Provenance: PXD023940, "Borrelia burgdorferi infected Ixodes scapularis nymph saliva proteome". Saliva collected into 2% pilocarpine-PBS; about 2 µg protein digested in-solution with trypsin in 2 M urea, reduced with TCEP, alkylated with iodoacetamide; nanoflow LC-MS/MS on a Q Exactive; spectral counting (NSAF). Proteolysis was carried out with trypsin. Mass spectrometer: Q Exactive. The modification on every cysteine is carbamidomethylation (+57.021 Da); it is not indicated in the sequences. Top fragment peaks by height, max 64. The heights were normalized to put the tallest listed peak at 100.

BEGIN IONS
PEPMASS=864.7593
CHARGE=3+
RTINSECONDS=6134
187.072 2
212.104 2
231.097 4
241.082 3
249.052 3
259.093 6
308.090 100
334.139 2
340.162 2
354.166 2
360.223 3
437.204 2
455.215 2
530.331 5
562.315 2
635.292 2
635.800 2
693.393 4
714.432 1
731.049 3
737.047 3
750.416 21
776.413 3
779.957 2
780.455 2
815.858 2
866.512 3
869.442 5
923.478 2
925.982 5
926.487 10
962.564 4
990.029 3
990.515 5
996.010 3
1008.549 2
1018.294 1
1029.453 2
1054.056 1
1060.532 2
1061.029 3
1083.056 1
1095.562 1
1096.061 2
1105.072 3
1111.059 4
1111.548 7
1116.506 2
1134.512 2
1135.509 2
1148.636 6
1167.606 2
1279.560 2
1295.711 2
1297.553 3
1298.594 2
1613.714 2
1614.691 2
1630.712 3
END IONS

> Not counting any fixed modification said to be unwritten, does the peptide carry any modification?
No, nothing to report.

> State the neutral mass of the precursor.
Multiplying (m/z − 1.00728) by 3 gives a neutral mass of 2591.256 Da.

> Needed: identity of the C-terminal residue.
K, lysine.

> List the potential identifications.
EELTEFDRNYFGEVLGYGLNVK
How sure: almost certain

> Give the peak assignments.
y3 = 360.223; y5 = 530.331; y6 = 693.393; y7 = 750.416; y9 = 962.564; y11 = 1148.636; y12 = 1295.711; y17^2 = 996.010; y18^2 = 1060.532; y19^2 = 1111.059; y20^2 = 1167.606; b2 = 259.093; b9 = 1134.512; b10 = 1297.553; b13 = 1630.712; b13^2 = 815.858; b2-H2O = 241.082; b3-H2O = 354.166; b4-H2O = 455.215; b9-H2O = 1116.506; b10-H2O = 1279.560; a2 = 231.097; FGE internal = 334.139; y18^2 iso1 = 1061.029; b9 iso1 = 1135.509

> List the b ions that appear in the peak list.
b2, b9, b10 and b13.

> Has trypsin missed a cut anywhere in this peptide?
1 found, after R8.